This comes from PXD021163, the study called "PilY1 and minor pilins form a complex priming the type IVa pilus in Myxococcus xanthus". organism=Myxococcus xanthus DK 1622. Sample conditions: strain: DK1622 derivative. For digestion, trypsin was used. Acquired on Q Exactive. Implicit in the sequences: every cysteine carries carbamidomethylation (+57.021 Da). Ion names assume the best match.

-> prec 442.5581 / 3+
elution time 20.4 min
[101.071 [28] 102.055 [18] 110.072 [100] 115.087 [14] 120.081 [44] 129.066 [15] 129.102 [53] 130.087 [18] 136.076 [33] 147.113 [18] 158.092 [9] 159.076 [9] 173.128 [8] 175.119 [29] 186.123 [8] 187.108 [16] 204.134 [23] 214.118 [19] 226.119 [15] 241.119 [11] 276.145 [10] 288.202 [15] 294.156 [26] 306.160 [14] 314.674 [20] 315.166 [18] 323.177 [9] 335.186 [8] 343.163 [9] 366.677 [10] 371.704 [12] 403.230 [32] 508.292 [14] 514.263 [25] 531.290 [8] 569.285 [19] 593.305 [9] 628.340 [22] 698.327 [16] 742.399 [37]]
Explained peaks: 147.113 y1 +K; 204.134 y2 +G; 403.230 y4 +AQ; 531.290 y5 +Q; 628.340 y6 +P; 314.674 y6++; 294.156 b3 +GVH; 569.285 b5 +FQ; 698.327 b6 +E; 130.087 y1-NH3; 186.123 y2-H2O; 187.108 y2-NH3; 315.166 y3-NH3; 514.263 y5-NH3; 306.160 y6-NH3++; 276.145 b3-H2O; 129.102 a2; 226.119 int(PQ); 101.071 imm(Q); 102.055 imm(E); 110.072 imm(H); 120.081 imm(F)
Match: GVHFQEPQAQGK (99%)
Mods: none; Precursor error: +0.1 ppm; From protein: dTDP-4-dehydrorhamnose 3,5-epimerase (rfbC, Q1D3J5); Residues: 59-70; Measured neutral mass: 1324.652 Da; Order taken from the database: G1-H3, F4-Q5, A9-Q10